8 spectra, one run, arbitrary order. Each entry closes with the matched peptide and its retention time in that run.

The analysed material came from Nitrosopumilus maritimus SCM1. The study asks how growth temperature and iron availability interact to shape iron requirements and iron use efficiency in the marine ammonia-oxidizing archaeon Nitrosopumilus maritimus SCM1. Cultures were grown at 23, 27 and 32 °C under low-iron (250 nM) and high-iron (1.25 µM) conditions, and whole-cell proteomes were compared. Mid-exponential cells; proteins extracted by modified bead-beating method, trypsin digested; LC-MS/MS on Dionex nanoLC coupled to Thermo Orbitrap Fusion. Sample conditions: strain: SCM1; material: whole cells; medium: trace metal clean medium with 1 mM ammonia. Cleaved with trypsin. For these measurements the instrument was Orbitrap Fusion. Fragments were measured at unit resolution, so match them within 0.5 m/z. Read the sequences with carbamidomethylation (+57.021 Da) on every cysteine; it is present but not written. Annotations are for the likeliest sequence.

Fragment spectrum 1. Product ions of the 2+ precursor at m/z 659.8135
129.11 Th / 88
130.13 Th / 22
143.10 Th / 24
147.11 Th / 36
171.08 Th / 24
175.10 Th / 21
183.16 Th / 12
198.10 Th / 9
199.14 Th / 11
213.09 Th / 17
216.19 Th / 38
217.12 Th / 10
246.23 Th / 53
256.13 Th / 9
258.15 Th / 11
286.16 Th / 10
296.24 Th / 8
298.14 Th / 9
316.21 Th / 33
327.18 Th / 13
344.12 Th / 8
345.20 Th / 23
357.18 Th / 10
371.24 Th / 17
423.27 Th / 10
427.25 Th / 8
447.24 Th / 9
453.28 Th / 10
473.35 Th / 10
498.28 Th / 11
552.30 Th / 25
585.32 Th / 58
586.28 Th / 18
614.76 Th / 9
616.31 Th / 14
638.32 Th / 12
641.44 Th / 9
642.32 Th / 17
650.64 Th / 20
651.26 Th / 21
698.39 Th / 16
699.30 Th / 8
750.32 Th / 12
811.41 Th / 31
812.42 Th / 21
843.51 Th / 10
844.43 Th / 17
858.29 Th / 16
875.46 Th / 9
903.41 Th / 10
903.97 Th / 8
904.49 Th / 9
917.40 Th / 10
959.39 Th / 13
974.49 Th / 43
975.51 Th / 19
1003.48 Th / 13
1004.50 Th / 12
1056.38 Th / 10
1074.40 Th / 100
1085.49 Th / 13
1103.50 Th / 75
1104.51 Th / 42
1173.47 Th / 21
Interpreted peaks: 147.11 y1+ +K; 423.27 y3+ +FE; 811.41 y7+; 974.49 y8+ +Y; 1103.50 y9+ +E; 552.30 y9++; 616.31 y10++ +K; 216.19 b2+ +SK; 345.20 b3+ +E; 129.11 y1-H2O+; 258.15 y2-H2O+; 1085.49 y9-H2O+; 198.10 b2-H2O+; 199.14 b2-NH3+; 327.18 b3-H2O+; 638.32 a6+; 812.42 y7+ isotope; 975.51 y8+ isotope; 1104.51 y9+ isotope
Ranked matches:
#1 SKEYSAETFEK [0.99]
RT (min): 8.8

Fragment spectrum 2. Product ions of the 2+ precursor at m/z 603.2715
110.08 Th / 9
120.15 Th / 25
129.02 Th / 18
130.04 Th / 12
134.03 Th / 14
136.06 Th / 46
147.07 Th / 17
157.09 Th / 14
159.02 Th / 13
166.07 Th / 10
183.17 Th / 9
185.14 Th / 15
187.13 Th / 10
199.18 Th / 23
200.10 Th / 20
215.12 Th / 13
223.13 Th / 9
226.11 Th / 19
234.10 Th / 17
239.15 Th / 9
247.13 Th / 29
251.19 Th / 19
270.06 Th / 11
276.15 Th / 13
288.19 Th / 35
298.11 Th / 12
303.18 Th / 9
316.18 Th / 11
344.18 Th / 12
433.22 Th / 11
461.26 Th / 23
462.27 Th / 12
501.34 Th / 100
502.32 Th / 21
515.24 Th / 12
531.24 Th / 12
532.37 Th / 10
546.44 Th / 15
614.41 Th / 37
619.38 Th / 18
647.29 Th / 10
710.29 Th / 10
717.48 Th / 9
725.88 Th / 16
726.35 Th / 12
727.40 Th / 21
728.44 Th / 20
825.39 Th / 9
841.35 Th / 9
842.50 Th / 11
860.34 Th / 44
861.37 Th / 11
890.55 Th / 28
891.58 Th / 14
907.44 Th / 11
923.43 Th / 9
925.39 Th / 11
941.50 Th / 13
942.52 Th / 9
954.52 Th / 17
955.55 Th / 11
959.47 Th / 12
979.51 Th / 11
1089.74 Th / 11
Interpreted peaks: 134.03 y1+ +D; 247.13 y2+ +L; 461.26 y4+ +DV; 215.12 b2+ +LT; 515.24 b4+ +WN; 860.34 b7+ +DDD; 959.47 b8+ +V; 727.40 b6-H2O+; 187.13 a2+; 159.02 immonium W; 861.37 b7+ isotope
Ranked matches:
#1 LTWNDDDVLD [0.99]
RT (min): 34.0

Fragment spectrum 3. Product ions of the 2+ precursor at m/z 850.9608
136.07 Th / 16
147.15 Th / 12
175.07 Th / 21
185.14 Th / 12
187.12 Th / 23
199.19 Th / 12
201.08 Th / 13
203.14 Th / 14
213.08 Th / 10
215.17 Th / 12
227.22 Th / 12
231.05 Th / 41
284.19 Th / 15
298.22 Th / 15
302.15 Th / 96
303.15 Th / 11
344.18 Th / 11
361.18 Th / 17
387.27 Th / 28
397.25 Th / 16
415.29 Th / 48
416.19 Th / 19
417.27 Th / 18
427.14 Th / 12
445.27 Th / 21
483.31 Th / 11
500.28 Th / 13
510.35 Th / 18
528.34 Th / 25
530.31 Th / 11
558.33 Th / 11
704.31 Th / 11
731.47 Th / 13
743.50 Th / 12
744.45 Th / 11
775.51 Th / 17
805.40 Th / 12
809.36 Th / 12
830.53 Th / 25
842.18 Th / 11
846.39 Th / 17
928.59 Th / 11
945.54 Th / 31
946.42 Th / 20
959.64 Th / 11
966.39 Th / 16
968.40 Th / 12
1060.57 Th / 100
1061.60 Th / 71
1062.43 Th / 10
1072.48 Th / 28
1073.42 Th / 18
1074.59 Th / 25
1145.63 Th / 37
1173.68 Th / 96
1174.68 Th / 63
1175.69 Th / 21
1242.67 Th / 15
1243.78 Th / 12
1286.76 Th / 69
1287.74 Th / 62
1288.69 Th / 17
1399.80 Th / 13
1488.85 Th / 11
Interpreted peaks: 175.07 y1+ +R; 417.27 y3+ +LE; 743.50 y6+ +LNV; 830.53 y7+ +S; 945.54 y8+ +D; 1060.57 y9+ +D; 1173.68 y10+ +L; 1286.76 y11+ +L; 1399.80 y12+ +I; 231.05 b2+ +TE; 302.15 b3+ +A; 415.29 b4+ +I; 528.34 b5+ +L; 213.08 b2-H2O+; 284.19 b3-H2O+; 397.25 b4-H2O+; 510.35 b5-H2O+; 203.14 a2+; 387.27 a4+; 500.28 a5+; 842.18 parent-H2O++; 946.42 y8+ isotope; 1061.60 y9+ isotope; 1174.68 y10+ isotope; 1287.74 y11+ isotope
Ranked matches:
#1 TEAILLDDSLNVLER [0.99]
RT (min): 44.8

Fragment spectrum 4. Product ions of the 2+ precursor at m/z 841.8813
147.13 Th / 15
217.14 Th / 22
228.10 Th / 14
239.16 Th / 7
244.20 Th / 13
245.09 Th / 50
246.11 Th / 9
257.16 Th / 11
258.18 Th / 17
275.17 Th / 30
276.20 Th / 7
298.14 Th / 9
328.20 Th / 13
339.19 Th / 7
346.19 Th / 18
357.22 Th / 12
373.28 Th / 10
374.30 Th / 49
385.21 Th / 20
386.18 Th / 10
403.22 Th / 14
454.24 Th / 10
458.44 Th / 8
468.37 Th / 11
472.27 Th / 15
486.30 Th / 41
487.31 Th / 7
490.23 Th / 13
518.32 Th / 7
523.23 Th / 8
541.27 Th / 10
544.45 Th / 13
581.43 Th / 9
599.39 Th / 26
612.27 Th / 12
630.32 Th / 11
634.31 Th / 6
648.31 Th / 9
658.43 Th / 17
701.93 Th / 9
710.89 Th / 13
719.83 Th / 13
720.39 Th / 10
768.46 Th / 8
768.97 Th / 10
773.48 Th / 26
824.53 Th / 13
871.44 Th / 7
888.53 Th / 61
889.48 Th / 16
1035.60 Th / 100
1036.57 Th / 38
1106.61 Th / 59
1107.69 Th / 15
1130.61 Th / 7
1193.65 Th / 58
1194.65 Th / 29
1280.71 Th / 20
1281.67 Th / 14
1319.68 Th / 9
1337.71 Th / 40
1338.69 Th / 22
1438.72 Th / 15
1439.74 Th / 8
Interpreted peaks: 147.13 y1+ +K; 275.17 y2+ +Q; 374.30 y3+ +V; 544.45 y5+ +GI; 658.43 y6+ +N; 773.48 y7+ +D; 888.53 y8+ +D; 1035.60 y9+ +F; 518.32 y9++; 1106.61 y10+ +A; 1193.65 y11+ +S; 1280.71 y12+ +S; 1337.71 y13+ +G; 1438.72 y14+ +T; 719.83 y14++; 245.09 b2+ +DE; 346.19 b3+ +T; 403.22 b4+ +G; 490.23 b5+ +S; 648.31 b7+ +SA; 257.16 y2-H2O+; 258.18 y2-NH3+; 357.22 y3-NH3+; 871.44 y8-NH3+; 1319.68 y13-H2O+; 328.20 b3-H2O+; 385.21 b4-H2O+; 472.27 b5-H2O+; 630.32 b7-H2O+; 217.14 a2+; 889.48 y8+ isotope; 1036.57 y9+ isotope; 1107.69 y10+ isotope; 1194.65 y11+ isotope; 1281.67 y12+ isotope; 1338.69 y13+ isotope; 1439.74 y14+ isotope
Ranked matches:
#1 DETGSSAFDDNGIVQK [0.99]
RT (min): 17.4

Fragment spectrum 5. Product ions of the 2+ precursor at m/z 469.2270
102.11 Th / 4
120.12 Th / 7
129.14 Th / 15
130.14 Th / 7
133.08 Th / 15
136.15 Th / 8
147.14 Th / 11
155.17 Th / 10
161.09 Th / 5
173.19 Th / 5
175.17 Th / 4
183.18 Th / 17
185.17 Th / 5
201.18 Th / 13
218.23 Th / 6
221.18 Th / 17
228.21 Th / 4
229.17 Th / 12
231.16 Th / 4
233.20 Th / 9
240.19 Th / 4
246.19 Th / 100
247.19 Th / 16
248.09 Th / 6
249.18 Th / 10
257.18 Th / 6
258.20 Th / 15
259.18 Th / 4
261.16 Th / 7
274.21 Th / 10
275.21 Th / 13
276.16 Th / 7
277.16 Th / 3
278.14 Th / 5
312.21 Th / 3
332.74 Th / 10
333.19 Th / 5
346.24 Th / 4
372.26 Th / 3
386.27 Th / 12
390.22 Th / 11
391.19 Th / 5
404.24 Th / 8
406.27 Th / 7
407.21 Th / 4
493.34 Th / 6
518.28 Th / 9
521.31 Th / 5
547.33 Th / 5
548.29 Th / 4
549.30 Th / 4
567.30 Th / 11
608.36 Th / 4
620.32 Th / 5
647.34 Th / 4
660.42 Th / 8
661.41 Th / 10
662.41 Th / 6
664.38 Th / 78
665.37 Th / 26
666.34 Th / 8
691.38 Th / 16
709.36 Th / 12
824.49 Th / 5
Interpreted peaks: 147.14 y1+ +K; 275.21 y2+ +Q; 404.24 y3+ +E; 567.30 y4+ +Y; 664.38 y5+ +P; 332.74 y5++; 274.21 b2+ +CL; 129.14 y1-H2O+; 258.20 y2-NH3+; 386.27 y3-H2O+; 647.34 y5-NH3+; 133.08 a1+; 246.19 a2+; 136.15 immonium Y; 665.37 y5+ isotope
Ranked matches:
#1 CLPYEQK [0.99]
RT (min): 8.4

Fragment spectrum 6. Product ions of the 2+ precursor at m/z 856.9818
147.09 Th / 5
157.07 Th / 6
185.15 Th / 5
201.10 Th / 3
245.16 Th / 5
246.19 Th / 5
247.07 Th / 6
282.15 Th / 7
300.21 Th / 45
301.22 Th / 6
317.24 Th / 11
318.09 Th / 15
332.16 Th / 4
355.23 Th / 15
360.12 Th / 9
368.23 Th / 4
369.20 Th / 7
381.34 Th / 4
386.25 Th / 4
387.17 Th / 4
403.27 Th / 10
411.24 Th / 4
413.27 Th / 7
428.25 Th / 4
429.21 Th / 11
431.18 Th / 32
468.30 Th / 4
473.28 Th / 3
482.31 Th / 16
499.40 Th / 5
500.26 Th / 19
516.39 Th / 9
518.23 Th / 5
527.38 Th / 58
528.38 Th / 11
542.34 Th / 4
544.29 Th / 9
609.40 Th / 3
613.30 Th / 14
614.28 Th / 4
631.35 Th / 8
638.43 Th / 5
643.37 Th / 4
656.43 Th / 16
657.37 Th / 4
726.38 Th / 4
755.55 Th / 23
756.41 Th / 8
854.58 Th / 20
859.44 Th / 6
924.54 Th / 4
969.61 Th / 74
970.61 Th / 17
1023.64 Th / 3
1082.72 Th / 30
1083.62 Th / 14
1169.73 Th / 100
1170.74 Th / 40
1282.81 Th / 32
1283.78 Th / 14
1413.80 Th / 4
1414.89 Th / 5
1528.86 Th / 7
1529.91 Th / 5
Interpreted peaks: 147.09 y1+ +K; 246.19 y2+ +V; 317.24 y3+ +A; 527.38 y5+ +PI; 656.43 y6+ +E; 755.55 y7+ +V; 854.58 y8+ +V; 969.61 y9+ +D; 1082.72 y10+ +I; 1169.73 y11+ +S; 1282.81 y12+ +L; 1413.80 y13+ +M; 1528.86 y14+ +D; 185.15 b2+ +IA; 300.21 b3+ +D; 431.18 b4+ +M; 544.29 b5+ +L; 631.35 b6+ +S; 859.44 b8+ +ID; 638.43 y6-H2O+; 282.15 b3-H2O+; 613.30 b6-H2O+; 726.38 b7-H2O+; 157.07 a2+; 403.27 a4+; 516.39 a5+; 528.38 y5+ isotope; 657.37 y6+ isotope; 756.41 y7+ isotope; 970.61 y9+ isotope; 1083.62 y10+ isotope; 1170.74 y11+ isotope; 1529.91 y14+ isotope
Ranked matches:
#1 IADMLSIDVVEPIAVK [0.99]
RT (min): 44.8

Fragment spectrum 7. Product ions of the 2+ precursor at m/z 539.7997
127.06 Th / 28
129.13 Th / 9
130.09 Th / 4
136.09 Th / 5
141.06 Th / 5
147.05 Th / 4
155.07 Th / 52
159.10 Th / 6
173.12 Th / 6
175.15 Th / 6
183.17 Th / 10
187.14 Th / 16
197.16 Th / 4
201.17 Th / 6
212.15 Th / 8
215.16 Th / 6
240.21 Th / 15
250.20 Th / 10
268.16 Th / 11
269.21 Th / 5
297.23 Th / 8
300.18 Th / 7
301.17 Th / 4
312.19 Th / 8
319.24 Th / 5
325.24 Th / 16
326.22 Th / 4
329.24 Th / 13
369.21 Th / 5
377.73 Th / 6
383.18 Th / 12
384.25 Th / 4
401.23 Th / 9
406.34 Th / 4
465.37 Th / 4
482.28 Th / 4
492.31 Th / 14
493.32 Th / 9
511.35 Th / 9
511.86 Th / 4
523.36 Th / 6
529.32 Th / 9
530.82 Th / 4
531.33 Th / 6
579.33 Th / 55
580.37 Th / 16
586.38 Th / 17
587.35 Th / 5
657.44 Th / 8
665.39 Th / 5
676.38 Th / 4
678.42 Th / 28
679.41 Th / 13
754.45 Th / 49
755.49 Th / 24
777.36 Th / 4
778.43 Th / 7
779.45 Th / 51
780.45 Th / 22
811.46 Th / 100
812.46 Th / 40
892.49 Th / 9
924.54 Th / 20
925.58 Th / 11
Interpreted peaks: 147.05 y1+ +K; 319.24 y3+ +GD; 529.32 y5+ +PL; 586.38 y6+ +G; 657.44 y7+ +A; 329.24 y7++; 754.45 y8+ +P; 377.73 y8++; 811.46 y9+ +G; 406.34 y9++; 924.54 y10+ +I; 155.07 b2+ +GP; 268.16 b3+ +I; 325.24 b4+ +G; 493.32 b6+ +PA; 129.13 y1-H2O+; 250.20 b3-H2O+; 127.06 a2+; 240.21 a3+; 297.23 a4+; 465.37 a6+; 511.35 y5-H2O+ or y11++; 530.82 parent-H2O++; 587.35 y6+ isotope; 755.49 y8+ isotope; 812.46 y9+ isotope; 925.58 y10+ isotope
Ranked matches:
#1 GPIGPAGPLGDK [0.99]
RT (min): 15.7

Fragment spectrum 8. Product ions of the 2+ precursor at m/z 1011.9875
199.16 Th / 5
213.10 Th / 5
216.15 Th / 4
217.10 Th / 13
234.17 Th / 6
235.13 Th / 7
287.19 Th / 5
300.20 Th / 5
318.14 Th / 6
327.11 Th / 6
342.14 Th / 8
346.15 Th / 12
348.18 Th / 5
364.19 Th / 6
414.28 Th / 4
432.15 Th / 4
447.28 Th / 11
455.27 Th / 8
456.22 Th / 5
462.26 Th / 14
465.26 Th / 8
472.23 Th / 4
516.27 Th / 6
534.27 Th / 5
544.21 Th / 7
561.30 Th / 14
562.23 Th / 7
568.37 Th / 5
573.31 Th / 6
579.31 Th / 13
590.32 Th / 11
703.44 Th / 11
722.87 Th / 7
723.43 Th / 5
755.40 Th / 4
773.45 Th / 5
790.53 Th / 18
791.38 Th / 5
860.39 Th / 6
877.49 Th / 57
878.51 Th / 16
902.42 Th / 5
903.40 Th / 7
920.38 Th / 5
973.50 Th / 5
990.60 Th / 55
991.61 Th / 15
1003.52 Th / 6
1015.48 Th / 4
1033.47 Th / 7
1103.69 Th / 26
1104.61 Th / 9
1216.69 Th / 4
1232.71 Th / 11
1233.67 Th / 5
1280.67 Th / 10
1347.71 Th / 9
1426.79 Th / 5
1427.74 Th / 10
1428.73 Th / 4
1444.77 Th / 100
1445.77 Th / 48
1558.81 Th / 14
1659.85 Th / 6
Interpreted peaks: 234.17 y2+ +SK; 348.18 y3+ +N; 462.26 y4+ +N; 590.32 y5+ +Q; 703.44 y6+ +L; 790.53 y7+ +S; 877.49 y8+ +S; 990.60 y9+ +I; 1103.69 y10+ +I; 1232.71 y11+ +E; 1347.71 y12+ +D; 1444.77 y13+ +P; 722.87 y13++; 1558.81 y14+ +N; 1659.85 y15+ +T; 235.13 b2+ +FS; 364.19 b3+ +E; 465.26 b4+ +T; 579.31 b5+ +N; 791.38 b7+ +PD; 920.38 b8+ +E; 1033.47 b9+ +I; 1233.67 b11+ +IS; 216.15 y2-H2O+; 573.31 y5-NH3+; 860.39 y8-NH3+; 973.50 y9-NH3+; 1426.79 y13-H2O+; 1427.74 y13-NH3+; 346.15 b3-H2O+; 447.28 b4-H2O+; 561.30 b5-H2O+; 902.42 b8-H2O+; 903.40 b8-NH3+; 1015.48 b9-H2O+; 1216.69 b11-NH3+; 217.10 b2-H2O+ or y2-NH3+; 878.51 y8+ isotope; 991.61 y9+ isotope; 1104.61 y10+ isotope; 1428.73 y13-NH3+ isotope; 1445.77 y13+ isotope
Ranked matches:
#1 FSETNPDEIISSLQNNSK [0.99]
RT (min): 35.3